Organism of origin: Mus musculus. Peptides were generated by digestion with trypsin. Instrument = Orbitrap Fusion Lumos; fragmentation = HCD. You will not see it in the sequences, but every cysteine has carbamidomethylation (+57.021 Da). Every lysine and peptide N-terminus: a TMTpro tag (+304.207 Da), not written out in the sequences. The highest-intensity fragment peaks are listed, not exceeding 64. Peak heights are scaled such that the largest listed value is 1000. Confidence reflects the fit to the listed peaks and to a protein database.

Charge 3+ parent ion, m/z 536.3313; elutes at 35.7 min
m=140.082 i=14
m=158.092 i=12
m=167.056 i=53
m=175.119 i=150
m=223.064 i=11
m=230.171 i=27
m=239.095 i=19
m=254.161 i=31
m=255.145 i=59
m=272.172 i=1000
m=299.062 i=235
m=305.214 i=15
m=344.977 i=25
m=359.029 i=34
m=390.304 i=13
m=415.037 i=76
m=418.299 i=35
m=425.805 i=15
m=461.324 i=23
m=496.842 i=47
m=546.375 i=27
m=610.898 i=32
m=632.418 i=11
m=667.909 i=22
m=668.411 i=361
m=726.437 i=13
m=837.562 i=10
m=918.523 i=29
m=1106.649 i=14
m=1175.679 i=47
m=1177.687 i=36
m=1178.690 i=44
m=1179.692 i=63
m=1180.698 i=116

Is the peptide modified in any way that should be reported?
Modifications to report: none.

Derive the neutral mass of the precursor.
In daltons, 1605.972, from (m/z − 1.00728) × 3.

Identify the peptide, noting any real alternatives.
- IKAAVEDPR	almost certain, 99%

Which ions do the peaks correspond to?
158.092,y1-NH3
175.119,y1
254.161,y2-H2O
255.145,y2-NH3
272.172,y2
305.214,tag ion
390.304,a1
418.299,b1
425.805,b2²⁺
461.324,b3²⁺
496.842,b4²⁺
546.375,b5²⁺
610.898,b6²⁺
668.411,b7²⁺

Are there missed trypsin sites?
Yes, 1; the enzyme did not cut after K2.

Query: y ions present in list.
y1 and y2.

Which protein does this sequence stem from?
Dihydrolipoyllysine-residue succinyltransferase component of 2-oxoglutarate dehydrogenase complex, mitochondrial (Dlst, Q9D2G2), residues 440 to 448.